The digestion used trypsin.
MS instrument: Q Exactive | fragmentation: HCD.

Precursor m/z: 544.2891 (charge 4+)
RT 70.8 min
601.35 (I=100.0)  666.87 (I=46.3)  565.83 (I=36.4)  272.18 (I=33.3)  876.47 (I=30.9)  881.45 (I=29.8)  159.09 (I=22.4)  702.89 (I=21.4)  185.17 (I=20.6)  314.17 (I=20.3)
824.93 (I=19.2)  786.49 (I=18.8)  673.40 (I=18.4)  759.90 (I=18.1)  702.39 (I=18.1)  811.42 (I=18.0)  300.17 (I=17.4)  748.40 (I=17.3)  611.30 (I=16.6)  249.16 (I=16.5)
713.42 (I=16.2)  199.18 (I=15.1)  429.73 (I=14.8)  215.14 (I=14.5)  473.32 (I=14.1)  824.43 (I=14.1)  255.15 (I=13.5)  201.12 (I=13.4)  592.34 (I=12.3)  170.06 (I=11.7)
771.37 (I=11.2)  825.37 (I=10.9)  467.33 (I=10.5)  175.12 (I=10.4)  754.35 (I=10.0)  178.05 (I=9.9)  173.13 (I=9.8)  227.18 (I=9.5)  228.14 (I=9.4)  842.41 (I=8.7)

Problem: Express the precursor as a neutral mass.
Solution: Subtract 1.00728 from the m/z and multiply the result by 4: 2173.127 Da.

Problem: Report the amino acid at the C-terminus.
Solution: K, lysine.

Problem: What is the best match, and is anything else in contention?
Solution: WLLNEDAMATDKLAEGIRK
Est. probability: 99%
Other contenders: none

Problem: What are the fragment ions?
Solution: 159.09 imm(W) | 199.18 internal LL-CO | 227.18 internal LL | 228.14 internal LN | 272.18 a2 | 300.17 b2 | 314.17 internal LAE | 473.32 y4 | 565.83 y10++ | 592.34 y11-H2O++ | 601.35 y11++ | 666.87 y12++ | 673.40 y6 | 702.39 y13++ | 702.89 y13++ 13C | 754.35 b6-NH3 | 759.90 y14++ | 771.37 b6 | 786.49 y7 | 824.43 y15++ | 824.93 y15++ 13C | 842.41 b7 | 881.45 y16++